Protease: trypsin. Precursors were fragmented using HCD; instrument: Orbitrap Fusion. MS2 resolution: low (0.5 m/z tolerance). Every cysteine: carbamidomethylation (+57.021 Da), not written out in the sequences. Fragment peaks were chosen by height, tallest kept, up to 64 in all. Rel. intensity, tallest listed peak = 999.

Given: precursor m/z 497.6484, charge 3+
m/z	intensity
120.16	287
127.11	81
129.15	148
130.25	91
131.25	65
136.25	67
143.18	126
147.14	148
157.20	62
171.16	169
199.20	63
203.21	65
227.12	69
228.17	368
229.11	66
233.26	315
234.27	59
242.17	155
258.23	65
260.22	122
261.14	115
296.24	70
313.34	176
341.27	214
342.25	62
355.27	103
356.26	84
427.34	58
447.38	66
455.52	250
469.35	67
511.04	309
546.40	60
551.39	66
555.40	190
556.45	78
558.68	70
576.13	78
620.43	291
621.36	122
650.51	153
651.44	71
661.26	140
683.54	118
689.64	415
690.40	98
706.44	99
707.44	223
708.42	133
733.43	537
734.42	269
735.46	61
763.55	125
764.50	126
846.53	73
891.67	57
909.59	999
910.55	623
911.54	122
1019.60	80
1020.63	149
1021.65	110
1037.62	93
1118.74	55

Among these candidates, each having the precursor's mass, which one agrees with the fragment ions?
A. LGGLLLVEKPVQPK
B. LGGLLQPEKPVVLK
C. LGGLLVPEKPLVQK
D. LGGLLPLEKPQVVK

LGGLLQPEKPVVLK, listed as B. Count of matched b and y ions: 10 for A, 15 for B, 11 for C and 9 for D.

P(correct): 0.99
Interpreted peaks: y1-H2O = 129.15 | a2 = 143.18 | y1 = 147.14 | b2 = 171.16 | b3 = 228.17 | y2-H2O = 242.17 | y2 = 260.22 | b4 = 341.27 | y8^2 = 455.52 | y5 = 555.40 | y5 isotope = 556.45 | y10^2 = 576.13 | y12^2 = 661.26 | y6 = 683.54 | y13^2 = 689.64 | y8-H2O = 891.67 | y8 = 909.59 | y8 isotope = 910.55 | y9-H2O = 1019.60 | y9-NH3 = 1020.63 | y9-NH3 isotope = 1021.65 | y9 = 1037.62